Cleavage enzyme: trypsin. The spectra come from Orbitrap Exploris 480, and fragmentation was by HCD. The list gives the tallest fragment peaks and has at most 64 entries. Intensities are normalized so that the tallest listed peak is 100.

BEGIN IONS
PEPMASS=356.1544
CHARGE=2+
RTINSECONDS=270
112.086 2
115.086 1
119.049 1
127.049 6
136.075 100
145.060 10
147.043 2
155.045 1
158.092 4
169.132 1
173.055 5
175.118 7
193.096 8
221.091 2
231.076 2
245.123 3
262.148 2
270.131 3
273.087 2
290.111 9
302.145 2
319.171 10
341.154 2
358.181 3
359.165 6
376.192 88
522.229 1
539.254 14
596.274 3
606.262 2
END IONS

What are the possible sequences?
DGYGGSR, near certain

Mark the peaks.
136.075  imm Y
376.192  y4
539.254  y5
319.171  y3
145.060  a2
193.096  internal GY-CO
175.118  y1
359.165  y4-NH3
173.055  b2
158.092  y1-NH3
596.274  y6
270.131  y5²⁺
245.123  y2-NH3
358.181  y4-H2O
221.091  internal GY
302.145  y3-NH3
262.148  y2
112.086  imm R-NH3
522.229  y5-NH3
155.045  b2-H2O